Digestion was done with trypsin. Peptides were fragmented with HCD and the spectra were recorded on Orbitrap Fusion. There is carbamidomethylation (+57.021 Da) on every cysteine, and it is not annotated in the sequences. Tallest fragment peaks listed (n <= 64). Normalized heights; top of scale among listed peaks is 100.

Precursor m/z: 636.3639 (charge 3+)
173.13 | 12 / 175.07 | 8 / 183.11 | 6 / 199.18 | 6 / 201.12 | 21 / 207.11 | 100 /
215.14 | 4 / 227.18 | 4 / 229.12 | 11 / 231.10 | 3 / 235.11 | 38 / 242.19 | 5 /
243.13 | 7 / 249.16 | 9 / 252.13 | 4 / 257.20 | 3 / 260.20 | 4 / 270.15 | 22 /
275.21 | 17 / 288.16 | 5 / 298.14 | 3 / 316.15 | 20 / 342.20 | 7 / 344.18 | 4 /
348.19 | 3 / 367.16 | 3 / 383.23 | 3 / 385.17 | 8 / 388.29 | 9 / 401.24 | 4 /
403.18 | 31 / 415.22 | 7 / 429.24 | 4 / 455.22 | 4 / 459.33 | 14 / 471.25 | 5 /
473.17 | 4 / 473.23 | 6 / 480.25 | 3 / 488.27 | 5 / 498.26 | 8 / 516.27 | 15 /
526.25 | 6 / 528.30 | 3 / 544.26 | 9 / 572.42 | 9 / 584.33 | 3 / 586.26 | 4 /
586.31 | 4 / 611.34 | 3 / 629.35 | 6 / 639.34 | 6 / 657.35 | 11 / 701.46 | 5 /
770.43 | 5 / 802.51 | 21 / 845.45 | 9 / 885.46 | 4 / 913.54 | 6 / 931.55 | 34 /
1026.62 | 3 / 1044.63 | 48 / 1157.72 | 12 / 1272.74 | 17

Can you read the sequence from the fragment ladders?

The precursor has m/z 636.3639 and charge 3+, which gives a neutral mass of 1906.070 Da.

y series (read from the C-terminus; start 19.018, water plus a proton):
y2 275.21: +256.19 = a gap consistent with K + K
y3 388.29: +113.08 = L/I
y4 459.33: +71.04 = A
y5 572.42: +113.09 = L/I
y6 701.46: +129.04 = E
y7 802.51: +101.05 = T
y8 931.55: +129.04 = E
y9 1044.63: +113.08 = L/I
y10 1157.72: +113.09 = L/I
y11 1272.74: +115.02 = D
MH+ - last y ion: 634.34 = an unassigned stretch

Take a proton (1.007) as the start and read the b series from the N-terminus:
b2 235.11: +234.10 = a gap that could be A + Y, or F + S, or H + P
b3 348.19: +113.08 = L/I

b 348.19 plus y 1272.74 differs from the neutral mass plus two protons by 287.15 = a gap that could be M + R

So far the sequence reads (234.10 Da)L(287.15 Da)DLLETELAL(256.19 Da), with masses in place of the unread parts. Any L could be I.

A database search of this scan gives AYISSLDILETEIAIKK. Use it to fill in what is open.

234.10: AY, 234.100 by calculation
287.15: SSL, 287.148 by calculation
256.19: KK, 256.190 by calculation
The peptide's calculated mass is 1906.066 Da.

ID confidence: 99%
Annotated peaks: 207.11 a2 | 1044.63 y9 | 235.11 b2 | 931.55 y8 | 403.18 internal SSLD | 270.15 internal ISS-H2O | 201.12 internal IS | 802.51 y7 | 316.15 internal SLD | 1272.74 y11 | 275.21 y2 | 459.33 y4 | 173.13 internal IS-CO | 1157.72 y10 | 229.12 internal LD | 388.29 y3 | 845.45 b8-H2O | 572.42 y5 | 175.07 internal SS | 415.22 internal TEIA | 342.20 internal LDI | 243.13 internal LE | 183.11 internal IS-H2O | 199.18 internal IL-CO | 913.54 y8-H2O | 473.23 internal LETE | 242.19 internal IK | 471.25 internal DILE | 288.16 internal ISS | 701.46 y6 | 429.24 internal SLDI | 344.18 internal LET | 215.14 internal LE-CO | 227.18 internal IL | 401.24 internal ISSL | 231.10 internal ET | 257.20 y2-H2O | 298.14 internal SLD-H2O | 348.19 b3 | 1026.62 y9-H2O